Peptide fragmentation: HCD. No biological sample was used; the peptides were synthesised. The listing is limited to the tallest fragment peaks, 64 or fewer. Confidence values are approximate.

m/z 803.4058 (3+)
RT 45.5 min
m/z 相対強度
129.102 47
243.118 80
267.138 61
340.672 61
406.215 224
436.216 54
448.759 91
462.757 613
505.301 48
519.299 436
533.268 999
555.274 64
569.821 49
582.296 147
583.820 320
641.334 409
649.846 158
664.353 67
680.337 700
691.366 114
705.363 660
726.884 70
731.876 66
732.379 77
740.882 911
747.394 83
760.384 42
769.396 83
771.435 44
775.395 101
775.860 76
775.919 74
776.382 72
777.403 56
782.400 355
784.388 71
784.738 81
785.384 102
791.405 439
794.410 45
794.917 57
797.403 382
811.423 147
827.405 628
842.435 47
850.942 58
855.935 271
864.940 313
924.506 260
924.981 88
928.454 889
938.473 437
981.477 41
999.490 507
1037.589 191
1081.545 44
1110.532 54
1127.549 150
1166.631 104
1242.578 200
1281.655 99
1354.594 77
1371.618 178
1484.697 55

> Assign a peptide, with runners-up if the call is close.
{"HRQELFLIEDQATFFPSSSR": "firm"}

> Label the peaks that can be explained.
* 436.216 = y4
* 533.268 = y5
* 267.138 = y5++
* 680.337 = y6
* 340.672 = y6++
* 827.405 = y7
* 928.454 = y8
* 999.490 = y9
* 1127.549 = y10
* 1242.578 = y11
* 1371.618 = y12
* 1484.697 = y13
* 664.353 = b5
* 811.423 = b6
* 406.215 = b6++
* 924.506 = b7
* 462.757 = b7++
* 1037.589 = b8
* 519.299 = b8++
* 1166.631 = b9
* 583.820 = b9++
* 1281.655 = b10
* 641.334 = b10++
* 705.363 = b11++
* 740.882 = b12++
* 791.405 = b13++
* 864.940 = b14++
* 938.473 = b15++
* 981.477 = y9-H2O
* 1110.532 = y10-NH3
* 555.274 = y10-H2O++
* 1354.594 = y12-NH3
* 731.876 = b12-H2O++
* 782.400 = b13-H2O++
* 855.935 = b14-H2O++
* 797.403 = p-H2O+++
* 732.379 = b12-H2O++ 13C

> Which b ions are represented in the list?
b5, b6, b7, b8, b9, b10, b11, b12, b13, b14 and b15.

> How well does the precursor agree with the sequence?
Error +1.5 ppm vs. calculated m/z 803.4046.